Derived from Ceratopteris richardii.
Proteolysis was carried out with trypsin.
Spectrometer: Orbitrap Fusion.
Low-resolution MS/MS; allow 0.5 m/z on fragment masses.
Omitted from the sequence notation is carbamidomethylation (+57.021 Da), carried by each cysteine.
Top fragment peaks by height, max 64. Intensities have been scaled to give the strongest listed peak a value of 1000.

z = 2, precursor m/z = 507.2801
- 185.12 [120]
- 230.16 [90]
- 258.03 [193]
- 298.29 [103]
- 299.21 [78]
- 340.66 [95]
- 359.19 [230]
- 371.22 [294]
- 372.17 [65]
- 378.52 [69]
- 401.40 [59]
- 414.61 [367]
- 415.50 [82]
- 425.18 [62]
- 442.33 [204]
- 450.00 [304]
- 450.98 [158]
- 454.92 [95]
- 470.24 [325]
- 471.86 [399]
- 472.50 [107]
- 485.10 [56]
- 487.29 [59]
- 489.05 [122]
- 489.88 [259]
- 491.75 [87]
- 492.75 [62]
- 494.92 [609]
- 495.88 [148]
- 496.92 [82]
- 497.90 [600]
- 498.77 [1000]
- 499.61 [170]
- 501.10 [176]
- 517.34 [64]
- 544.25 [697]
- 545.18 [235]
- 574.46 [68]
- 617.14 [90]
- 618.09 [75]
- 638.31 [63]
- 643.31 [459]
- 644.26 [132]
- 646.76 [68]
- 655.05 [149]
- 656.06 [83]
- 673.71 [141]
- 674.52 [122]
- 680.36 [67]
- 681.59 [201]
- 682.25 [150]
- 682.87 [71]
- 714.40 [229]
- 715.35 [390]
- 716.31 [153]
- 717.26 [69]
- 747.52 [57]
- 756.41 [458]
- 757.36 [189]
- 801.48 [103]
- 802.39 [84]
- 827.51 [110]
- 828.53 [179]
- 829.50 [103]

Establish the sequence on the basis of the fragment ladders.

The 2+ precursor at m/z 507.2801 corresponds to a neutral mass of 1012.546 Da.

y ions: C-terminus first, starting mass water plus a proton (19.018):
y? 359.19: +340.17 = a gap, left open
y? 487.29: +128.10 = K/Q
y? 544.25: +56.96 = G
y? 643.31: +99.06 = V
y? 756.41: +113.10 = L/I
y? 827.51: +71.10 = A
The last y ion falls 186.04 short of MH+, which corresponds to W

The b ladder begins at 1.007 (a proton) and is read from the N-terminus:
b2 258.03: +257.02 = a gap (could be A + W, or C(+57.02) + P, or E + K/Q, or R + T, in either order)
b3 371.22: +113.19 = L/I
b4 470.24: +99.02 = V

These steps get as far as WALVG(K/Q)[340.17], leaving the gaps open. Read L as L or I.

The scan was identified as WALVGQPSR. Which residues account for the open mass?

Gap 340.17 -> PSR (340.186)
The peptide's calculated mass is 1012.545 Da.

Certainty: very strong, 99%
Annotation:
- y3, 359.19
- y4, 487.29
- y5, 544.25
- y6, 643.31
- y7, 756.41
- y8, 827.51
- y8(2+), 414.61
- b2, 258.03
- b3, 371.22
- b4, 470.24
- b6-NH3, 638.31
- a2, 230.16
- prec-H2O(2+), 497.90
- b3 isotope, 372.17
- y5 isotope, 545.18
- y6 isotope, 644.26
- y7 isotope, 757.36